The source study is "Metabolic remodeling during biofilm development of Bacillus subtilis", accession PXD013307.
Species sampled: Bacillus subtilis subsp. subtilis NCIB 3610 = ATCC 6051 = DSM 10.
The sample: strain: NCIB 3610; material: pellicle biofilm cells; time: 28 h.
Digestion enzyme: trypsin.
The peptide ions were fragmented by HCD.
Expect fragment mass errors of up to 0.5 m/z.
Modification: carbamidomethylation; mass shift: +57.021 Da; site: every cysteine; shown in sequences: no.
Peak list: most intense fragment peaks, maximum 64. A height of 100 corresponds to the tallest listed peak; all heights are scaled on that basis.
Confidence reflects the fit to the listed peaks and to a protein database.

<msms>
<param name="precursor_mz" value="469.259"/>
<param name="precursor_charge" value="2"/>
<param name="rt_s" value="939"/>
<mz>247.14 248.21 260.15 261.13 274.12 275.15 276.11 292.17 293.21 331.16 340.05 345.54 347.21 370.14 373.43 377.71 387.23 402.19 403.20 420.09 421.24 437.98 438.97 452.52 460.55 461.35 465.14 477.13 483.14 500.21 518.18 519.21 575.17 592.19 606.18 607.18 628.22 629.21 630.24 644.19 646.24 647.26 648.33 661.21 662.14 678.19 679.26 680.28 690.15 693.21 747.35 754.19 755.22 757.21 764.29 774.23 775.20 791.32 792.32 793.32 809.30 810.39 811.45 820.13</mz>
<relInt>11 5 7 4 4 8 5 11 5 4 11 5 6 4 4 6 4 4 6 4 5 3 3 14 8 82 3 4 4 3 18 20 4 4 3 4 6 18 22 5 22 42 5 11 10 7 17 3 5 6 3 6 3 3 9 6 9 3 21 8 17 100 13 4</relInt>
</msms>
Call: YKANKGEK - 99%
Modified residues: none
Calculated mass: 936.5029 Da
Backbone bonds with an ion: 3 of 7
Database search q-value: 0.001
Protein's organism: Bacillus subtilis
Identified fragments: y4 at 461.35 | y6 at 646.24 | b2 at 292.17 | b4 at 477.13 | b7 at 791.32 | y6-H2O at 628.22 | y6-NH3 at 629.21 | b2-H2O at 274.12 | b2-NH3 at 275.15 | precursor-H2O^2 at 460.55